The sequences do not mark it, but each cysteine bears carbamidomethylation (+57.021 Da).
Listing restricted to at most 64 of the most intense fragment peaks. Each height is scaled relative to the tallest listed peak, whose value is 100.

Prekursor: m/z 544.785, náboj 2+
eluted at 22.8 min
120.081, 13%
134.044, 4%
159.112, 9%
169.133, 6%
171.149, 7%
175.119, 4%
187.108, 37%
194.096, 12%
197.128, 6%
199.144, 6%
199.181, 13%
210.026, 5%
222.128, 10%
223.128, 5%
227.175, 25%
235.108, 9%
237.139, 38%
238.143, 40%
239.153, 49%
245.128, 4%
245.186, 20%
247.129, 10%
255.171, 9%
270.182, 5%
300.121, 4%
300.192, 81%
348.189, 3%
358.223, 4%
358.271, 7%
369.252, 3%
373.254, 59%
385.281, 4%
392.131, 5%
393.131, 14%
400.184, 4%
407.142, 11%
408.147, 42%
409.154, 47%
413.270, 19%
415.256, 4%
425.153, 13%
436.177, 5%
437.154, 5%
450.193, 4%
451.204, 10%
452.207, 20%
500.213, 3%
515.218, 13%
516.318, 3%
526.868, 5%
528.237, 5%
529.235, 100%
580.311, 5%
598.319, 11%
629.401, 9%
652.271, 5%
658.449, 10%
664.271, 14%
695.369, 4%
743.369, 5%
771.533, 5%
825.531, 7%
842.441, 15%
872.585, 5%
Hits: {"VVAVNDPFID": 0.90}
Modified residues: none
Theoretical neutral mass: 1087.5550 Da
Explained intensity: 9%
Bonds covered: 7 of 9
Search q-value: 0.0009
From protein: Glyceraldehyde-3-phosphate dehydrogenase, testis-specific (GAPDHS, O14556)
Taxon: Homo sapiens
Precursor neutral mass: 1087.555 Da
Order not shown by the fragments: N5-D6
Annotation: [(120.081, "imm. F"), (134.044, "y1"), (171.149, "a2"), (199.144, "b2"), (247.129, "y2"), (270.182, "b3"), (369.252, "b4"), (580.311, "b6-H2O"), (598.319, "b6"), (695.369, "b7"), (842.441, "b8")]

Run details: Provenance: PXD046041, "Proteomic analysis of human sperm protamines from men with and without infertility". Material from Homo sapiens was analysed. Conditions of this sample: material: sperm; extract: acid-extracted protamines, gel bands of protamine 1 and 2. Protein digestion was performed with trypsin. Data acquired on Orbitrap Fusion Lumos.